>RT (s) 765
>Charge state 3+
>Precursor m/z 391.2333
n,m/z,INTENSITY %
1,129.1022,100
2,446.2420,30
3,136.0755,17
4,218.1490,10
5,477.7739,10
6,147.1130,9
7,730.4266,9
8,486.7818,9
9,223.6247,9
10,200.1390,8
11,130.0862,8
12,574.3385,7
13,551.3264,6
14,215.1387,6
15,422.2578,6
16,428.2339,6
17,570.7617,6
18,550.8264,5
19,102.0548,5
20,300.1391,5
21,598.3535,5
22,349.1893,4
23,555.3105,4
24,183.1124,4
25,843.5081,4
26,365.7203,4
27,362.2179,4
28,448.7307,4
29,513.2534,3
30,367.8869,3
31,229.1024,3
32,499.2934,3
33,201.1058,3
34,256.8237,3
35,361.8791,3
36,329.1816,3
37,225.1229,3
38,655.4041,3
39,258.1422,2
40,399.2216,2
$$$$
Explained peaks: 147.11 is y1, 218.15 is y2, 349.19 is y3, 446.24 is y4, 223.62 is y4^2, 574.34 is y5, 730.43 is y7, 365.72 is y7^2, 843.51 is y8, 422.26 is y8^2, 486.78 is y9^2, 550.83 is y10^2, 200.14 is b2, 329.18 is b3, 598.35 is b6, 477.77 is b9^2, 129.10 is y1-18, 130.09 is y1-17, 428.23 is y4-18, 183.11 is b2-17, 258.14 is int KE, 300.14 is int PMA, 399.22 is int ELGV, 102.05 is E immonium, 551.33 is y10^2 isotope
Proposed peptide: AKELGVKPMAK (confidence 0.99)
Modified residues: none | Calculated mass: 1170.6795 Da | Precursor mass error: -1.2 ppm | Cleavages seen: 9 of 10 | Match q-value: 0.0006 | Source protein: Acetyl-CoA acetyltransferase (CPZ25_015195, A0A4V1GMA6) | Protein positions: 265-275 | Species: Eubacterium maltosivorans | Measured neutral mass: 1170.678 Da | Stretches of unproven order: G5-V6

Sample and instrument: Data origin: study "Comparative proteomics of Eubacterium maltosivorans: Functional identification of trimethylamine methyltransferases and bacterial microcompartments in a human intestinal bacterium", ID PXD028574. The sample was taken from Eubacterium maltosivorans. Recorded for this sample: material: cells; medium: basal medium with 2.5 g/L peptone and 2.5 g/L yeast extract; treatment: carnitine; dose: 20 mM; time: late exponential phase. The proteins had been digested by trypsin. MS/MS on Orbitrap Exploris 480, fragmentation by HCD.